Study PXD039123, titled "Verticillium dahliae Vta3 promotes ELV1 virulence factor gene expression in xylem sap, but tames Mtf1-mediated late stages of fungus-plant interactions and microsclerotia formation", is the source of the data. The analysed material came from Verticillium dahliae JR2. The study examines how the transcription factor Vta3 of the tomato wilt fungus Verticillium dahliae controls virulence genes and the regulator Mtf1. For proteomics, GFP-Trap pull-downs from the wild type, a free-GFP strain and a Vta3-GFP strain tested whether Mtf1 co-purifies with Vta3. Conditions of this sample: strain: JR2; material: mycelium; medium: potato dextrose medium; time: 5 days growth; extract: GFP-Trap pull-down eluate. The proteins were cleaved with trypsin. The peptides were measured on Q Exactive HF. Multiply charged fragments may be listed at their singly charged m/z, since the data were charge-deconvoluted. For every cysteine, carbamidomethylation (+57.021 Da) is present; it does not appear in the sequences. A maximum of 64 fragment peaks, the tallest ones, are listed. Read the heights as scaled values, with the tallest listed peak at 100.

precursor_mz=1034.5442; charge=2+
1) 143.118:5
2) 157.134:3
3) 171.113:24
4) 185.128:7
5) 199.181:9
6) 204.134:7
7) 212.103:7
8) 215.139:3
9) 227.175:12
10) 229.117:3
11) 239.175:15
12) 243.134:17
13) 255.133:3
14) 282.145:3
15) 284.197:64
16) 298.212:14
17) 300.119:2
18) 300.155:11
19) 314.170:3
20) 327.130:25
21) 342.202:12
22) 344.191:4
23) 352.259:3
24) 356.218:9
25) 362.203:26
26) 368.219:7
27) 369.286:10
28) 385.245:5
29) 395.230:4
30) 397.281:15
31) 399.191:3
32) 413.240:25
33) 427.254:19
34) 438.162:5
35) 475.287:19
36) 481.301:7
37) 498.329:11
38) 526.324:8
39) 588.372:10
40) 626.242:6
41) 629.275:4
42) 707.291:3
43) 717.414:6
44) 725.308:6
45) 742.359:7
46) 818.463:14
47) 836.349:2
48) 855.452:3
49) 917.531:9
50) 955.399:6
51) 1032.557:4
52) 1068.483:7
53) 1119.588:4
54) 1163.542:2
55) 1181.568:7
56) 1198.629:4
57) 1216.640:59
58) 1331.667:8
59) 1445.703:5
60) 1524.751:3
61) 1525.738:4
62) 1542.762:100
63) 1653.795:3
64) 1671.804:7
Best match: VALLEPNDPSDVTEIIGTGK
Chance of being right: 99%
Modified residues: none
Theoretical neutral mass: 2067.0736 Da
Precursor mass error: +0.1 ppm
Explained intensity: 83%
Cleavages seen: 16 of 19
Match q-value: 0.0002
Measured neutral mass: 2067.074 Da
Stretches of unproven order: V1-A2, G17-T18, G19-K20
Labelled peaks: 143.118 = a2+; 157.134 = AL-CO internal; 171.113 = b2+; 185.128 = AL internal; 199.181 = LL-CO internal; 204.134 = y2+; 212.103 = PN internal; 215.139 = LE-CO internal; 227.175 = LL internal; 243.134 = LE internal; 284.197 = b3+; 298.212 = ALL internal; 300.119 = DPS internal; 327.130 = PND internal; 344.191 = y4-H2O+; 356.218 = LLE internal; 362.203 = y4+; 369.286 = a4+; 385.245 = IIGT internal; 397.281 = b4+; 413.240 = EIIG internal; 427.254 = ALLE internal; 475.287 = y5+; 498.329 = a5+; 526.324 = b5+; 588.372 = y6+; 626.242 = PNDPSD internal; 629.275 = PSDVTE internal; 717.414 = y7+; 818.463 = y8+; 917.531 = y9+; 1032.557 = y10+; 1119.588 = y11+; 1198.629 = y12-H2O+; 1216.640 = y12+; 1331.667 = y13+; 1445.703 = y14+; 1524.751 = y15-H2O+; 1525.738 = y15-NH3+; 1542.762 = y15+; 1653.795 = y16-H2O+; 1671.804 = y16+